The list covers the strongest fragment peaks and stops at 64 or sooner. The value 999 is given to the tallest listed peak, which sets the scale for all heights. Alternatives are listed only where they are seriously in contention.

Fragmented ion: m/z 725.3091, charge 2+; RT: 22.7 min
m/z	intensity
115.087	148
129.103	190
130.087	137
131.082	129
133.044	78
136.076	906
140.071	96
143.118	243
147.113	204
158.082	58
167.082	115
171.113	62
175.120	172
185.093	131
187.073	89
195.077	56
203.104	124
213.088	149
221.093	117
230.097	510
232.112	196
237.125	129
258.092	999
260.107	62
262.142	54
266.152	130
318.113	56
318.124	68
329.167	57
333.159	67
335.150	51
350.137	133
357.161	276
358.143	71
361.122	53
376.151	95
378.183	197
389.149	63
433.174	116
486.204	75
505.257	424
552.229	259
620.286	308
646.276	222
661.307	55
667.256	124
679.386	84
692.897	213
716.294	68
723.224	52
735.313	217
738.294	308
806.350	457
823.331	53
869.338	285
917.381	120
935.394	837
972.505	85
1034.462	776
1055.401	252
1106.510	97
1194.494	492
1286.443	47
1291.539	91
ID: SAPC(+57.02)VEADDAVC(+57.02)R (99%)
PTMs: carbamidomethylation on C4 and carbamidomethylation on C12
Chemical formula: C56H92N18O23S2
Precursor mass error: +0.9 ppm
Intensity explained: 39%
Protein: Tumor necrosis factor receptor superfamily member 16 (NGFR, P08138)
Neutral mass: 1448.604 Da
Stretches of unproven order: S1-A2, A10-V11
Assigned peaks: 131.082 -> a2; 133.044 -> immonium C(cam); 175.120 -> y1; 318.124 -> y2-NH3; 335.150 -> y2; 357.161 -> int. PC(+57.02)V; 389.149 -> int. C(+57.02)VE; 486.204 -> int. PC(+57.02)VE; 505.257 -> y4; 620.286 -> y5; 646.276 -> y11++; 735.313 -> y6; 806.350 -> y7; 917.381 -> y8-H2O; 935.394 -> y8; 1034.462 -> y9; 1194.494 -> y10; 1291.539 -> y11

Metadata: Taxonomy: Homo sapiens. Conditions of this sample: clinical group: histologically normal; time: adult; material: retina; extract: SDS-PAGE gel protein fractionation; method: gel fractionation, LTQ Orbitrap Velos; fraction: 12. Fragmented by HCD.